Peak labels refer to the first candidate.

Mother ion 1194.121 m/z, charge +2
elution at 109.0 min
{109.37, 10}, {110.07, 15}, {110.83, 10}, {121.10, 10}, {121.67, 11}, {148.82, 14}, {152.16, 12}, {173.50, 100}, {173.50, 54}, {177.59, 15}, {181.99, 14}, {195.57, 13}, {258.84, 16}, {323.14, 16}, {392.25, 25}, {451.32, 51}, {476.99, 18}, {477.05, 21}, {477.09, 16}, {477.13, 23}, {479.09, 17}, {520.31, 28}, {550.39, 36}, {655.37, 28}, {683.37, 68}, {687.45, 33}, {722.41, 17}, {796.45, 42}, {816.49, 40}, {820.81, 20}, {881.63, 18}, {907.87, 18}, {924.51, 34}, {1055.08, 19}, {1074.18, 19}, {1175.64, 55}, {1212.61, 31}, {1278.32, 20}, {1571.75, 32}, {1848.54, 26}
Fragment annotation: 451.32 [y(1)]; 550.39 [y(2)]; 687.45 [y(3)]; 816.49 [y(4)]; 1175.64 [y(7)]; 392.25 [b(1)]; 520.31 [b(2)]; 683.37 [b(3)]; 796.45 [b(4)]; 924.51 [b(5)]; 1212.61 [b(7)]; 1571.75 [b(10)]; 655.37 [a(3)]; 110.07 [imm H]
Likeliest peptide: (tmtpro)-SQYLQQC(cam)PFDEHVK(tmtpro) (confidence 99%)
Elemental formula: C94[13C]14H165N23[15N]4O31S
Calculated mass: 2386.2237 Da
Cleavages seen: 10 of 13
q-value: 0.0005
Protein: Albumin (ALB, P02769)
Position in protein: 52-65
Protein's organism: Bos taurus
Observed mass: 2386.227 Da
Peptide ends: one end was not made by the enzyme

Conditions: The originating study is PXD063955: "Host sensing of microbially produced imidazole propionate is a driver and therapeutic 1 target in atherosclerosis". The sample is from Mus musculus. The sample was digested using trypsin. The mass spectrometer used was Orbitrap Fusion, with HCD as the fragmentation method.